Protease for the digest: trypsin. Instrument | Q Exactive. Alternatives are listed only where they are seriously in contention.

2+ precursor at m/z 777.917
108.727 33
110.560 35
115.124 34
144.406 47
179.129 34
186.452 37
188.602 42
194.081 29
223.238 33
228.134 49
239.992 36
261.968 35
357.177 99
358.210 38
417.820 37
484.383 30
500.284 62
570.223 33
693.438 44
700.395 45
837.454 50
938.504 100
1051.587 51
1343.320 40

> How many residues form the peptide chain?
Number of residues: 13.

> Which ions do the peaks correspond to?
500.284 y4 | 700.395 y6 +SL | 837.454 y7 +H | 938.504 y8 +T | 1051.587 y9 +I | 228.134 b2 +LN | 357.177 b3 +E

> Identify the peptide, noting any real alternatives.
#1 LNEFITHSLPLDR, high

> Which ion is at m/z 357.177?
The peak at m/z 357.177 comes from b3, that is, the first 3 residues (LNE), charge 1+.

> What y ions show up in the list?
y4, y6, y7, y8 and y9.